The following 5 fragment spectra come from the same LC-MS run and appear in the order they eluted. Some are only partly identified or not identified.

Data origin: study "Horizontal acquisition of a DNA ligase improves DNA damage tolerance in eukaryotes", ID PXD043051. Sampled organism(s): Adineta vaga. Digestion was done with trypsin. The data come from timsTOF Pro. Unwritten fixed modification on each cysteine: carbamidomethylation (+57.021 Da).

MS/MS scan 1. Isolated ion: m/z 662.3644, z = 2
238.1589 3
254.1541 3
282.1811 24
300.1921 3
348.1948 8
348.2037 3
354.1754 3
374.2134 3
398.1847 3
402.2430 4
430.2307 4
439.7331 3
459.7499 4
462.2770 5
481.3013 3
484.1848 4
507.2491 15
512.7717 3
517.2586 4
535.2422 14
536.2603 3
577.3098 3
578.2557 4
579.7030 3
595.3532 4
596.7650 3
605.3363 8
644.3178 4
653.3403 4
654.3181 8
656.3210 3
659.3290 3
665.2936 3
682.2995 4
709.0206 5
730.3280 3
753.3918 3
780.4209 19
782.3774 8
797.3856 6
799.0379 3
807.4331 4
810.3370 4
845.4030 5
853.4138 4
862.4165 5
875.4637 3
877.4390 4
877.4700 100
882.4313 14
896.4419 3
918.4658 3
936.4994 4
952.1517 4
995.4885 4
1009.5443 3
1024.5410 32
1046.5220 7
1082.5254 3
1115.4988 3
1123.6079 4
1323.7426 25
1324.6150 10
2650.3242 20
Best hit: VTVFPWNHPVK, probability 0.90
Explained peaks:
- b3-H2O, 282.1811
- b3, 300.1921
- internal TVF, 348.1948
- internal PWN, 398.1847
- y8^2, 512.7717
- internal PWNH, 535.2422
- y5-NH3, 577.3098
- y6, 780.4209
- y7, 877.4700
- y8, 1024.5410
- y9, 1123.6079

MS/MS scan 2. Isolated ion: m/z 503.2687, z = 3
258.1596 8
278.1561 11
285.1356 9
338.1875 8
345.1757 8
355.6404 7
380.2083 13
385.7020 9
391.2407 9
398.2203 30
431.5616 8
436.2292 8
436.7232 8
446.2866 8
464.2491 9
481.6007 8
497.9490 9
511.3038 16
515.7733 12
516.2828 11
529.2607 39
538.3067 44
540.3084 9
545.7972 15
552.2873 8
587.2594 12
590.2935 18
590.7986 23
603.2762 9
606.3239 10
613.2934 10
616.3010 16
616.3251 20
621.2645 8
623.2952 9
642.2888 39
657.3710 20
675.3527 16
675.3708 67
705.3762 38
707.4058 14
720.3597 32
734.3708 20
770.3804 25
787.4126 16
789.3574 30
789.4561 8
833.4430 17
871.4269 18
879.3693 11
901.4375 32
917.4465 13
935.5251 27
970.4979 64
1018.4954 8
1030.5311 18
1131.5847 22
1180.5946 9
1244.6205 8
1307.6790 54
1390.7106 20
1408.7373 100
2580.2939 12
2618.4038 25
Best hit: VTKDEFIHFLMK, probability 0.99
Explained peaks:
- y2, 278.1561
- y5^2, 338.1875
- internal TKD, 345.1757
- y3, 391.2407
- internal FIH, 398.2203
- internal IHFL, 511.3038
- internal HFLM, 529.2607
- y4, 538.3067
- y9^2, 590.2935
- y9^2 iso1, 590.7986
- y5, 675.3708
- b6, 720.3597
- b7, 833.4430
- y7, 935.5251
- b8, 970.4979
- y10, 1307.6790
- y11-H2O, 1390.7106
- y11, 1408.7373

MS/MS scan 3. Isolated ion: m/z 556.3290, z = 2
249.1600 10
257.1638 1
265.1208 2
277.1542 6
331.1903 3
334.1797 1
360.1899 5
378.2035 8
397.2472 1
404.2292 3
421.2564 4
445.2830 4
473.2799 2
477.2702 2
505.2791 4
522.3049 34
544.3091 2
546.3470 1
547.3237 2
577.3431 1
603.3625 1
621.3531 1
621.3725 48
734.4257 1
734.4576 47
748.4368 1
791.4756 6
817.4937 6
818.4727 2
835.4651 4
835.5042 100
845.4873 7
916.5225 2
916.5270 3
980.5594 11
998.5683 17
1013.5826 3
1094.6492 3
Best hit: LYTLVTFVR, probability 0.99
Explained peaks:
- a2, 249.1600
- y2-NH3, 257.1638
- internal YT, 265.1208
- b2, 277.1542
- b3-H2O, 360.1899
- b3, 378.2035
- y3-NH3, 404.2292
- y3, 421.2564
- b4-H2O, 473.2799
- internal YTLV, 477.2702
- y4-NH3, 505.2791
- y4, 522.3049
- precursor-H2O^2, 547.3237
- y5-H2O, 603.3625
- y5, 621.3725
- y6, 734.4576
- y7-H2O, 817.4937
- y7-NH3, 818.4727
- y7, 835.5042
- y8-H2O, 980.5594
- y8, 998.5683

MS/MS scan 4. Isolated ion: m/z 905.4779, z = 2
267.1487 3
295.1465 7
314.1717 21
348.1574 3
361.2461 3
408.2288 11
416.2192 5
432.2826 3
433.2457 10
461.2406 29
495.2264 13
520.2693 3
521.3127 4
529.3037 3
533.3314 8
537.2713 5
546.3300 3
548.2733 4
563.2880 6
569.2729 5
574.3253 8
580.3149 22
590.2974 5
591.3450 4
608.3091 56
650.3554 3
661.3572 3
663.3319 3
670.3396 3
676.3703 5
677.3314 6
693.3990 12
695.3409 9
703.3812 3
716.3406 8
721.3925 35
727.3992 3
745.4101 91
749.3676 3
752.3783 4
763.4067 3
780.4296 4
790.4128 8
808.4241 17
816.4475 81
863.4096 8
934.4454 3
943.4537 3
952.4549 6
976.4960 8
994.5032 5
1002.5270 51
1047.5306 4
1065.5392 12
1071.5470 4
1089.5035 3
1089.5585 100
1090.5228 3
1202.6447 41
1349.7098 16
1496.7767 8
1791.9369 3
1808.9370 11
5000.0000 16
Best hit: AEIFYIAWAPDTATIK, probability 0.55; or AEIYFIAWAPDTATIK, probability 0.10; or AEIYFAIWAPDTATIK, probability 0.10
Explained peaks, taking the likeliest candidate:
- b3, 314.1717
- y3, 361.2461
- y4, 432.2826
- a4, 433.2457
- b4, 461.2406
- y5, 533.3314
- y7-H2O, 727.3992
- y7, 745.4101
- a7, 780.4296
- b7-H2O, 790.4128
- b7, 808.4241
- y8, 816.4475
- b8-H2O, 976.4960
- b8, 994.5032
- y9, 1002.5270
- b9-H2O, 1047.5306
- b9, 1065.5392
- y12, 1349.7098
- y13, 1496.7767

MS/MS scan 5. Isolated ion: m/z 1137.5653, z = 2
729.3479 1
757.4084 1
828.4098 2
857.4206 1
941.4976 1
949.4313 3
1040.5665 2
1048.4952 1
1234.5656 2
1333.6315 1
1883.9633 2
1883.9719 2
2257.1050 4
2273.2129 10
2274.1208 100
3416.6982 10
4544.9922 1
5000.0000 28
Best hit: YPEPLEVLVADVPTYDYYK, probability 0.90
Explained peaks:
- b6, 729.3479
- b7, 828.4098
- b8, 941.4976
- y7, 949.4313
- b9, 1040.5665
- y8, 1048.4952
- y10, 1234.5656
- y11, 1333.6315
- precursor, 2274.1208